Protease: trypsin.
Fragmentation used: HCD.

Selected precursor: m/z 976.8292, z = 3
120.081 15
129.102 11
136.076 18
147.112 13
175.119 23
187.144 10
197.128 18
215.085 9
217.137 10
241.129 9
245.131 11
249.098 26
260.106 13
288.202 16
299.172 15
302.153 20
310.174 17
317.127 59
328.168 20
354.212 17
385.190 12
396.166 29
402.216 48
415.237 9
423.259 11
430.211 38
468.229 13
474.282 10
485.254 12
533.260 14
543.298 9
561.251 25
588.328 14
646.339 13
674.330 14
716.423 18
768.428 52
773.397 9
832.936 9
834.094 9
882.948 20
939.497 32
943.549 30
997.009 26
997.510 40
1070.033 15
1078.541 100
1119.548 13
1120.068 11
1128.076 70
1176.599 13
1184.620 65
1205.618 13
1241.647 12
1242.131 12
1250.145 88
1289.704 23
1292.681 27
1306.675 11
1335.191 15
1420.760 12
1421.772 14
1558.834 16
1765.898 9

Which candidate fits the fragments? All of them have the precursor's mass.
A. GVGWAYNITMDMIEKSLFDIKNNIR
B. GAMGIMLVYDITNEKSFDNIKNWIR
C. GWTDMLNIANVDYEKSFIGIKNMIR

The peptide is GAMGIMLVYDITNEKSFDNIKNWIR (B). Ion matches (b and y): 2 for A, 23 for B and 3 for C.

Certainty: very high, 99%
Labelled peaks: 120.081 is immonium F, 136.076 is immonium Y, 175.119 is y(1), 217.137 is internal IM-28, 245.131 is internal IM, 260.106 is b(3), 288.202 is y(2), 302.153 is internal MGI, 317.127 is b(4), 402.216 is a(5), 415.237 is internal GIML, 430.211 is b(5), 474.282 is y(3), 533.260 is a(6), 561.251 is b(6), 588.328 is y(4), 646.339 is a(7), 674.330 is b(7), 716.423 is y(5), 773.397 is b(8), 882.948 is y(14)^2, 939.497 is y(15)^2, 943.549 is y(7), 997.009 is y(16)^2, 997.510 is y(16)^2+i, 1070.033 is y(17)-17^2, 1078.541 is y(17)^2, 1119.548 is y(18)-17^2, 1128.076 is y(18)^2, 1184.620 is y(19)^2, 1250.145 is y(20)^2, 1292.681 is y(10), 1306.675 is y(21)^2, 1335.191 is y(22)^2, 1420.760 is y(11), 1421.772 is y(11)+i